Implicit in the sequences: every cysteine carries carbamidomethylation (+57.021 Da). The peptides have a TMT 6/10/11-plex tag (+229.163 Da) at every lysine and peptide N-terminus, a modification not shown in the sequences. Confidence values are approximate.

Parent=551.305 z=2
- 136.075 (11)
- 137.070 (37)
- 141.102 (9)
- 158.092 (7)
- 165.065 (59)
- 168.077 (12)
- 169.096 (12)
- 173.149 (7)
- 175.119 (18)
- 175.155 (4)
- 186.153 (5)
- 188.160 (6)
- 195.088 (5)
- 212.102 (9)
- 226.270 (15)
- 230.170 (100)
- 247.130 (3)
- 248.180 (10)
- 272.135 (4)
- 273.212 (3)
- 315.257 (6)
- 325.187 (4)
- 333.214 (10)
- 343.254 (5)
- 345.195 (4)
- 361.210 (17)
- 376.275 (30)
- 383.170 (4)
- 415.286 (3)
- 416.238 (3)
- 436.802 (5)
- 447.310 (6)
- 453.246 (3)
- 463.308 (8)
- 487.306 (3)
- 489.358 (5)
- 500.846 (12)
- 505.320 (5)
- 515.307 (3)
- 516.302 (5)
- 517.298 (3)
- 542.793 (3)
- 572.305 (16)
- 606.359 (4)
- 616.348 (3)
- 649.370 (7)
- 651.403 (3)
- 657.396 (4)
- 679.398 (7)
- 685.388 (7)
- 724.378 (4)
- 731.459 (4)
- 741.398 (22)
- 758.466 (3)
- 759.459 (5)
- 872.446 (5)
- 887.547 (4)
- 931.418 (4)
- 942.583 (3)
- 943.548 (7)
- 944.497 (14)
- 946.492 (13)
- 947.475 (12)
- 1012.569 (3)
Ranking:
* MPNLQNR (0.90)
Mods: only the fixed ones
Chemical formula: C43[13C]4H81N14[15N]O13S
Monoisotopic mass: 1100.5964 Da
Bonds covered: 4 of 6
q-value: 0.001
Protein's organism: Homo sapiens
Neutral mass: 1100.595 Da
Residues the ladder does not order: P2-N3, Q5-N6
Ion assignments:
- 175.119: y1
- 741.398: y6
- 361.210: b1
- 572.305: b3
- 685.388: b4
- 158.092: y1-NH3
- 272.135: y2-NH3
- 724.378: y6-NH3
- 333.214: a1
- 657.396: a4
- 542.793: prec-NH3^2+
- 230.170: tag ion

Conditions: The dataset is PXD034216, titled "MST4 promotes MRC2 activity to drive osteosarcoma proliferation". Biological source: Homo sapiens. The sample: strain: SaOS-2; material: osteosarcoma cells; tmt mix: MST4 overexpression and empty vector control, three replicates each. Peptides were generated by digestion with trypsin. Peptides were fragmented with HCD and the spectra were recorded on Orbitrap Fusion.